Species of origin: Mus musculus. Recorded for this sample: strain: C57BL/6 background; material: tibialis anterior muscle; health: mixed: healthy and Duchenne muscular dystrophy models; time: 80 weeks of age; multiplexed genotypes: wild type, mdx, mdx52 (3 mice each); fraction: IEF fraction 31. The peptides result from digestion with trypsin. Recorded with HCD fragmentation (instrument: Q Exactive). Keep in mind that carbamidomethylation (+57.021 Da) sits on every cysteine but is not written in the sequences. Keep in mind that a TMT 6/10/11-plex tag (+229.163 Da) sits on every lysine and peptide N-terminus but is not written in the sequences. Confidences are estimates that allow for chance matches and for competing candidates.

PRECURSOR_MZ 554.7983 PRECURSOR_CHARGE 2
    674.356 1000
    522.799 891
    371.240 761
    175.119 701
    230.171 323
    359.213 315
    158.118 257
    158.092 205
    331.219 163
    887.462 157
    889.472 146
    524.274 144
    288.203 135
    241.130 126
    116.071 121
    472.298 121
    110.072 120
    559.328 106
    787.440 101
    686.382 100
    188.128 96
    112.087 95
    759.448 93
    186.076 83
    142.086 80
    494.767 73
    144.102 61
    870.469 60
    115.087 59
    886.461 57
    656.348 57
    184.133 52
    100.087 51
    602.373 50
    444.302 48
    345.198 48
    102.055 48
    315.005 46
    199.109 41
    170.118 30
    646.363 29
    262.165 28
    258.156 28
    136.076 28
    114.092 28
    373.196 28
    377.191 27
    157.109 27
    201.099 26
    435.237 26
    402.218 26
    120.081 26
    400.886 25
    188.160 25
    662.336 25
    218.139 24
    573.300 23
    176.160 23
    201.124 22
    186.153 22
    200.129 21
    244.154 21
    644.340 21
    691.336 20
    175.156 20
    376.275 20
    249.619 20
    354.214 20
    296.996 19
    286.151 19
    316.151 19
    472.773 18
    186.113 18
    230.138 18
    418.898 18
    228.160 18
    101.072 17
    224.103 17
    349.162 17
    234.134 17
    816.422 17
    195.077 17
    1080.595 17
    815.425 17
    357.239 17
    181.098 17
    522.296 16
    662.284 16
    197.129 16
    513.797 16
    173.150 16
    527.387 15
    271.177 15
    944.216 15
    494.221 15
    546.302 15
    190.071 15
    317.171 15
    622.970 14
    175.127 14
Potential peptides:
  ELSDIM[Oxidation]R | fairly confident, 95%
Modifications: oxidation on M6
Mass error: +2.1 ppm
Matched intensity: 63%
Bond coverage: 6 of 6
Protein: Dedicator of cytokinesis protein 9 (Dock9, Q8BIK4)
Order not shown by the fragments: none
Fragment annotation: E immonium at 102.06, R-17 immonium at 112.09, y1-18 at 157.11, y1-17 at 158.09, y1 at 175.12, intact tag at 230.17, y2-64 at 258.16, internal LSD at 316.15, a1 at 331.22, b1 at 359.21, y3-64 at 371.24, y3 at 435.24, a2 at 444.30, b2 at 472.30, p-64^2 at 522.80, b3 at 559.33, y5-64 at 573.30, a4 at 646.36, b4-18 at 656.35, b4 at 674.36, y6-64 at 686.38, a5 at 759.45, b5 at 787.44